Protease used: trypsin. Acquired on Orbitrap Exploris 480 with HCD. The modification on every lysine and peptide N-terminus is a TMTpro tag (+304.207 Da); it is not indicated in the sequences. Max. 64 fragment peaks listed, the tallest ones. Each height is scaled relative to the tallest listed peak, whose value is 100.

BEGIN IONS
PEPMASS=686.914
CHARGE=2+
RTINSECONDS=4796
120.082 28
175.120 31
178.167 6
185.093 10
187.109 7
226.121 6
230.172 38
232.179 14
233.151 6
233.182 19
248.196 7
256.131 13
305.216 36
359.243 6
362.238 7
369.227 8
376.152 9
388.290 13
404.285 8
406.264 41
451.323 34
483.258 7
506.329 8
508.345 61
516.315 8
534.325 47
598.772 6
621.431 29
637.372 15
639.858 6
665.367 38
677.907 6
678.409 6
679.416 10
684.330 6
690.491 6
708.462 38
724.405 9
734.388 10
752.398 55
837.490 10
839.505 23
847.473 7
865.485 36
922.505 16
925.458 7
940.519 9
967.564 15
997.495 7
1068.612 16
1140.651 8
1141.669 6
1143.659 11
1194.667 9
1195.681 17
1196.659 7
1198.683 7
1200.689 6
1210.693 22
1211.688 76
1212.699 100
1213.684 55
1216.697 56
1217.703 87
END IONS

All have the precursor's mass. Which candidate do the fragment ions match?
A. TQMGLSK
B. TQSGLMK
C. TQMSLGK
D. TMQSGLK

Best fit: C
Matched fragment ions of the b and y series: 8 for A, 6 for B, 12 for C and 8 for D.

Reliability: secure, 99%
Peaks accounted for: 305.216 -> whole tag, 406.264 -> b1, 451.323 -> y1, 506.329 -> a2, 508.345 -> y2, 516.315 -> b2-H2O, 534.325 -> b2, 621.431 -> y3, 637.372 -> a3, 665.367 -> b3, 677.907 -> precursor-H2O²⁺, 678.409 -> precursor-H2O²⁺ iso1, 708.462 -> y4, 724.405 -> a4, 734.388 -> b4-H2O, 752.398 -> b4, 837.490 -> a5, 839.505 -> y5, 847.473 -> b5-H2O, 865.485 -> b5, 922.505 -> b6, 967.564 -> y6